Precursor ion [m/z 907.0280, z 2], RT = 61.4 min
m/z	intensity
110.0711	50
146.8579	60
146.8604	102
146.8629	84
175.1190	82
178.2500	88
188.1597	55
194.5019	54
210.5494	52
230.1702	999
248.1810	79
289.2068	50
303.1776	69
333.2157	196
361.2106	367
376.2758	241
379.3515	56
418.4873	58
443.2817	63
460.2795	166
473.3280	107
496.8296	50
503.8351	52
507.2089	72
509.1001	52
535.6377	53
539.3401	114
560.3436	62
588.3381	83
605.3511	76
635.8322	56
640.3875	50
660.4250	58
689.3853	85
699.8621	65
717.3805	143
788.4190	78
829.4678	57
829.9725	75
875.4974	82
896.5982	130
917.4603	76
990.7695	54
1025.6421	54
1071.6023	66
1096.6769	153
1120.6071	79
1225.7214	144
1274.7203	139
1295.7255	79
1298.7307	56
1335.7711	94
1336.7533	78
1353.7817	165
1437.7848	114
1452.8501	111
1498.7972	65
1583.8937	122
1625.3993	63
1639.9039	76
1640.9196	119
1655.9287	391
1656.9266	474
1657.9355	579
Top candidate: [TMT6plex]-MVQEAEK[TMT6plex]YK[TMT6plex] (confidence 99%)
Chemical formula: C73[13C]12H140N15[15N]3O22S | Theoretical neutral mass: 1812.0424 Da | Error: -0.5 ppm | Share of listed intensity explained: 48% | Backbone bonds with an ion: 8 of 8 | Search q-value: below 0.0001 | Residues whose order the peaks leave open: none
Interpreted peaks:
376.2758  y1
539.3401  y2
896.5982  y3
1025.6421  y4
1096.6769  y5
1225.7214  y6
1353.7817  y7
1452.8501  y8
361.2106  b1
460.2795  b2
588.3381  b3
717.3805  b4
788.4190  b5
917.4603  b6
1274.7203  b7
1437.7848  b8
1335.7711  y7-H2O
1336.7533  y7-NH3
333.2157  a1
560.3436  a3
689.3853  a4
230.1702  tag ion

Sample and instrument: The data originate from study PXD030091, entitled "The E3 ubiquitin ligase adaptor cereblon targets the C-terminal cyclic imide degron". The study covers Homo sapiens and Bos taurus. Experimental condition: strain: HEK293T; material: cells. Digest: trypsin. Precursors were fragmented using HCD; instrument: Orbitrap Fusion Lumos.